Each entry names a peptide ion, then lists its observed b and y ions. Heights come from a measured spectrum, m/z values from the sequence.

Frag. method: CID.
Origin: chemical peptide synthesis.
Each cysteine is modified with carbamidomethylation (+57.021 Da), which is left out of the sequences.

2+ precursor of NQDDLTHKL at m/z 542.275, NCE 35
243.109	420	b2
249.655	10	y4^2
260.197	270	y2
306.197	20	y5^2
358.136	120	b3
363.711	30	y6^2
397.256	280	y3
412.680	30	b7^2
421.224	130	y7^2
473.163	200	b4
476.728	819	b8^2
485.254	639	y8^2
498.303	300	y4
586.247	70	b5
611.388	280	y5
687.294	60	b6
726.414	340	y6
824.353	290	b7
841.441	999	y7
952.448	30	b8
969.500	10	y8

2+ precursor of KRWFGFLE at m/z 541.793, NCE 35
261.145	200	y2
285.203	60	b2
411.724	130	b6^2
465.234	40	y4
468.266	999	b7^2
471.283	50	b3
477.745	30	y7^2
618.351	120	b4
675.373	70	b5
798.382	30	y6
822.441	270	b6
935.525	120	b7
954.483	50	y7

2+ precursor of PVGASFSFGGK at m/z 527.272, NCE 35
197.128	130	b2
254.150	50	b3
261.156	10	y3
325.187	60	b4
408.224	20	y4
412.219	20	b5
478.745	20	y10^2
495.256	30	y5
642.325	60	y6
729.357	180	y7
800.394	50	y8
857.415	999	y9
956.484	90	y10

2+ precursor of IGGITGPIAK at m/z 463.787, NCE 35
147.113	10	y1
171.113	110	b2
228.134	160	b3
243.158	20	y5^2
331.234	10	y3
341.218	290	b4
350.224	10	y7^2
378.734	50	y8^2
407.245	70	y9^2
428.287	160	y4
442.266	200	b5
485.308	410	y5
499.287	60	b6
586.356	999	y6
699.440	40	y7
756.461	350	y8
813.483	310	y9

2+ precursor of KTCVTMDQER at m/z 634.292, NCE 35
230.150	80	b2
304.162	40	y2
361.172	90	b6^2
390.181	20	b3
418.686	20	b7^2
432.220	629	y3
439.705	30	y7^2
482.715	20	b8^2
489.249	140	b4
519.721	60	y8^2
547.247	190	y4
570.245	110	y9^2
590.297	140	b5
678.288	230	y5
721.337	70	b6
779.335	829	y6
836.364	629	b7
878.404	390	y7
964.423	60	b8
1038.434	569	y8
1093.465	120	b9
1139.482	999	y9

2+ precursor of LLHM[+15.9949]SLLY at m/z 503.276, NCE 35
182.081	410	y1
227.175	10	b2
295.165	180	y2
356.197	80	b6^2
364.234	20	b3
390.191	40	y6^2
412.739	300	b7^2
495.281	50	y4
598.302	40	b5
642.317	10	y5
711.386	430	b6
779.376	20	y6
824.470	999	b7

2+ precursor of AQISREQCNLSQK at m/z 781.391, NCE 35
275.171	91	y2
313.187	30	b3
362.203	348	y3
475.287	136	y4
487.230	30	b8^2
544.251	91	b9^2
556.320	166	b5
581.785	45	y9^2
589.330	166	y5
600.793	257	b10^2
625.301	106	y10^2
644.309	121	b11^2
681.843	151	y11^2
685.363	288	b6
708.338	91	b12^2
745.873	61	y12^2
749.361	257	y6
813.421	454	b7
877.420	121	y7
973.452	288	b8
1006.462	91	y8
1087.495	424	b9
1162.563	30	y9
1200.579	999	b10
1249.595	136	y10
1287.611	651	b11
1362.679	91	y11
1415.670	348	b12